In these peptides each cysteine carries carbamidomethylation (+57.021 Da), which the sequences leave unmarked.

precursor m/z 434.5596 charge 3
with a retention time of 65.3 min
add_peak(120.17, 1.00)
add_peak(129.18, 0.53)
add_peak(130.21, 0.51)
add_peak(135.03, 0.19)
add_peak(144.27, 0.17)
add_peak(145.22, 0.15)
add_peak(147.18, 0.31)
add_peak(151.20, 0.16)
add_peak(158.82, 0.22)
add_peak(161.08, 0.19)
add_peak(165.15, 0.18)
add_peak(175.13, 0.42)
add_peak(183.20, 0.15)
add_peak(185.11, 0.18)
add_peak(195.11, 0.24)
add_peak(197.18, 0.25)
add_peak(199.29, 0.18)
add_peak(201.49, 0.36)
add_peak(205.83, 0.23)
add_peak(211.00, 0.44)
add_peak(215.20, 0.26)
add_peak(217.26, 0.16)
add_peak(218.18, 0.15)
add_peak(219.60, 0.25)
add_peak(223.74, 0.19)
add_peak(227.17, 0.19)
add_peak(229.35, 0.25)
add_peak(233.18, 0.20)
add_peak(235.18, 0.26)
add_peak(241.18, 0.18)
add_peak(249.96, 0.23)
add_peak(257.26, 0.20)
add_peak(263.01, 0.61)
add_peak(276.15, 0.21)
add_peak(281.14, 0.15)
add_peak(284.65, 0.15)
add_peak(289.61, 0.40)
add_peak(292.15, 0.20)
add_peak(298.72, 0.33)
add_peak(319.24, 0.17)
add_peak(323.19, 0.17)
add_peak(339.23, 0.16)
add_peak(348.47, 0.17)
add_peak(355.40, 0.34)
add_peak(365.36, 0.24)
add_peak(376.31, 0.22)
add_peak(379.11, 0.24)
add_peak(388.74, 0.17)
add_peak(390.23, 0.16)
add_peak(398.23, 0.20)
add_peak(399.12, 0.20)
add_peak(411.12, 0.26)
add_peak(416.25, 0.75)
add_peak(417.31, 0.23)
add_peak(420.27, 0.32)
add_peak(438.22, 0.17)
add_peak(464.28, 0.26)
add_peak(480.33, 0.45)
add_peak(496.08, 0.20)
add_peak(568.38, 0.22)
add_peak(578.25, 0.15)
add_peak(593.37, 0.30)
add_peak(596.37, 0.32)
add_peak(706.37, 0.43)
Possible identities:
1. HYHSALLDFAK - near certain, 99%
Calculated monoisotopic mass: 1300.6564 Da | Precursor mass error: +0.4 ppm | Backbone bonds with an ion: 8 of 10 | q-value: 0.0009 | Taxon: Deinococcus radiodurans | Precursor neutral mass: 1300.657 Da
Interpreted peaks: y1 (147.18), y2 (218.18), y3 (365.36), y4 (480.33), y5 (593.37), y6 (706.37), b2 2+ (151.20), b3 (438.22), b3 2+ (219.60), b5 (596.37), b5 2+ (298.72), b6 2+ (355.40), y1-H2O (129.18), b3-H2O (420.27), b10 2+ or b5-H2O (578.25), immonium F (120.17)

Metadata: Protease used: trypsin. For these spectra the fragmentation method was HCD. Fragment masses are of low resolution, good to about 0.5 m/z.